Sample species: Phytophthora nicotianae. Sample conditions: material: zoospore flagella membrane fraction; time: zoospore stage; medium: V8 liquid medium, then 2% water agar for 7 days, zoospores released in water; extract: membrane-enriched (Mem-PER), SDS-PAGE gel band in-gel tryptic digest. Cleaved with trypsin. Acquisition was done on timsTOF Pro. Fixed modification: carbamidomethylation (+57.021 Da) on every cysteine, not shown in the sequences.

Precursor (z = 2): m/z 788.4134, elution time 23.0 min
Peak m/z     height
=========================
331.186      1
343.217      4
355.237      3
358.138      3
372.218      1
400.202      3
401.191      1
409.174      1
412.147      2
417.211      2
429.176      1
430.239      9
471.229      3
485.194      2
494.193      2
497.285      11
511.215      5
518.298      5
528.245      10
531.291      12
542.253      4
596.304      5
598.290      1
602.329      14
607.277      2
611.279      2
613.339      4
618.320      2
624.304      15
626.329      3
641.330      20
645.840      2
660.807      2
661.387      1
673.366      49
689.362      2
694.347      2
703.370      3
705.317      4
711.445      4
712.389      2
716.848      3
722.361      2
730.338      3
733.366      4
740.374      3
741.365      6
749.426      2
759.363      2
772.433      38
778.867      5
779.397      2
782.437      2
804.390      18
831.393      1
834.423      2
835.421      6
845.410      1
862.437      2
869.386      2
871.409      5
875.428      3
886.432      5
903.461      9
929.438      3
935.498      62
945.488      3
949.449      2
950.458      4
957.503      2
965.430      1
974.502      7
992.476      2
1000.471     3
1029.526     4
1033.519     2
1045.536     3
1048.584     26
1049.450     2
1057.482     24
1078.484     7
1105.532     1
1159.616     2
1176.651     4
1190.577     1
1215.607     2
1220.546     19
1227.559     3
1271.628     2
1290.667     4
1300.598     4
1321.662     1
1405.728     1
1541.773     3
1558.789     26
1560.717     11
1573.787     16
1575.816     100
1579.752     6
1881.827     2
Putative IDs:
- AVDNQLYVAATSPAR (99%)
PTMs: none
Elemental formula: C68H110N20O23
Precursor error: +4.4 ppm
Neutral mass: 1574.812 Da
Residues whose order the peaks leave open: A1-V2, S12-R15
Peak assignments: 358.138 (int. DNQ) | 430.239 (y4) | 511.215 (b5-17) | 528.245 (b5) | 531.291 (y5) | 602.329 (y6) | 624.304 (b6-17) | 641.330 (b6) | 645.840 (y12^2) | 673.366 (y7) | 694.347 (y13-18^2) | 703.370 (y13^2) | 772.433 (y8) | 779.397 (parent-18^2) | 804.390 (b7) | 886.432 (b8-17) | 903.461 (b8) | 935.498 (y9) | 974.502 (b9) | 1045.536 (b10) | 1048.584 (y10) | 1159.616 (y11-17) | 1176.651 (y11) | 1215.607 (b12-18) | 1290.667 (y12) | 1405.728 (y13) | 1575.816 (parent)